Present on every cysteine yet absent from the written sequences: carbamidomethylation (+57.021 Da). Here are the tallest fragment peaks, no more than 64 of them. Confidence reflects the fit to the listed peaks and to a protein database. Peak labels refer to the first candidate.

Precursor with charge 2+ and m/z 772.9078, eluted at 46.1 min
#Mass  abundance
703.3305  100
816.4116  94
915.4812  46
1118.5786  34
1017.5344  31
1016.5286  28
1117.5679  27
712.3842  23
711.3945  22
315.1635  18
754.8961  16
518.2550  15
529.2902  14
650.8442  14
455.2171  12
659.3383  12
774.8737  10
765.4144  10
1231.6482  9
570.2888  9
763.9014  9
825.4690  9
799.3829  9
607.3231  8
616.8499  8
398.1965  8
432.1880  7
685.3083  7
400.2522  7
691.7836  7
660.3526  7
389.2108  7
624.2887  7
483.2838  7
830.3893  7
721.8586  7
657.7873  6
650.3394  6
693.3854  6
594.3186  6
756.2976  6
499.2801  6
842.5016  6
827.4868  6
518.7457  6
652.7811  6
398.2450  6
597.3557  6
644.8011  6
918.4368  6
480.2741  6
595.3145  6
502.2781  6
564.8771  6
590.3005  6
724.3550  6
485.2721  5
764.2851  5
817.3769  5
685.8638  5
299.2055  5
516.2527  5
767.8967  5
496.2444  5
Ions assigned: b3 at 315.1635 | y3 at 389.2108 | y4 at 518.2550 | b5 at 529.2902 | y11-NH3++ at 607.3231 | y12-H2O++ at 650.3394 | y6 at 703.3305 | b7-H2O at 711.3945 | b7-NH3 at 712.3842 | parent-H2O++ at 763.9014 | y7-NH3 at 799.3829 | y7 at 816.4116 | b8-NH3 at 825.4690 | y8 at 915.4812 | y9 at 1016.5286 | y9 iso1 at 1017.5344 | y10 at 1117.5679 | y10 iso1 at 1118.5786
Leading candidate: LNSLTTVLGQEVDR
Conf.: almost certain, 99%
Mods: none | Mass error: -12.6 ppm | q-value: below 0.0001 | Measured neutral mass: 1543.801 Da | Order not fixed by the main ion series: L1-S3, G9-Q10, V12-R14

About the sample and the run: Sample conditions: organism: Macaca fascicularis; material: sperm. The protein sample was treated with trypsin for digestion. The spectra were recorded on timsTOF Pro.